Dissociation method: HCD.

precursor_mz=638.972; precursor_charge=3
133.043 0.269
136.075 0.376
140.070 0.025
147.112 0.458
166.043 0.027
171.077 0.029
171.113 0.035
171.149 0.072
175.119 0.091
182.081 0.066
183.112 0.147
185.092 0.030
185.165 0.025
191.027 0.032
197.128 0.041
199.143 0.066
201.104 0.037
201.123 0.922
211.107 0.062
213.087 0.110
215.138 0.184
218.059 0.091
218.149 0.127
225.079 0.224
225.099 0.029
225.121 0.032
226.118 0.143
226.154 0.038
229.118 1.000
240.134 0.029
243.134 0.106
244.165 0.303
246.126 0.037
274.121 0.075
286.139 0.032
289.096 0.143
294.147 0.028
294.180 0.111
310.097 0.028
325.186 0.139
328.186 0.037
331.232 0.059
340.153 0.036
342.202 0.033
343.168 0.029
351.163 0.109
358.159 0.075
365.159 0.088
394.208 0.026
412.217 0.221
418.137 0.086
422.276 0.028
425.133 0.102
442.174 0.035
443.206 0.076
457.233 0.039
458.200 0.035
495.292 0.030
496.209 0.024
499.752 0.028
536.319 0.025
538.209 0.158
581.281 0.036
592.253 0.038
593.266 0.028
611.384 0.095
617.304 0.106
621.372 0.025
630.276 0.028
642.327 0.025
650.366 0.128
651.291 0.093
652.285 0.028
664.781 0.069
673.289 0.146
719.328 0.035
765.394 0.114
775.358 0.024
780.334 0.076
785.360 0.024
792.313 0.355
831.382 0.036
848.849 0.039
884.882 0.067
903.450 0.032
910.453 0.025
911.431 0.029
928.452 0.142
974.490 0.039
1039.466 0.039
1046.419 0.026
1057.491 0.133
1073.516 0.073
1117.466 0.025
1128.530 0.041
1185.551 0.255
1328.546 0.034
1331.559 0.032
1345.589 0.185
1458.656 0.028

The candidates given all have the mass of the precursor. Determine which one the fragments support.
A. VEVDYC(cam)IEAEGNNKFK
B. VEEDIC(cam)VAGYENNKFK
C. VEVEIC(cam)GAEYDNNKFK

VEVEIC(cam)GAEYDNNKFK, choice C. Matched b and y ions by option: 9 for A, 8 for B and 17 for C.

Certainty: high, 90%
Explained peaks: b2 at 229.118; a2 at 201.123; y1 at 147.112; Y immonium at 136.075; C(cam) immonium at 133.043; y10 at 1185.551; y11 at 1345.589; EI-28 internal at 215.138; y11^2+ at 673.289; C(cam)GA internal at 289.096; y7 at 928.452; y8 at 1057.491; y5 at 650.366; y6 at 765.394; y2 at 294.180; EI internal at 243.134; C(cam)G internal at 218.059; C(cam)GAE internal at 418.137; IC(cam) internal at 274.121; EVE internal at 358.159; y11-17^2+ at 664.781; b15^2+ at 884.882; b2-18 at 211.107; y9 at 1128.530; b4 at 457.233; b3 at 328.186; IC(cam)-28 internal at 246.126; y11-17 at 1328.546; VEI internal at 342.202; EI-18 internal at 225.121; y7-17 at 911.431; y12 at 1458.656; y3 at 422.276; y7-18 at 910.453; y4 at 536.319; y13-18^2+ at 785.360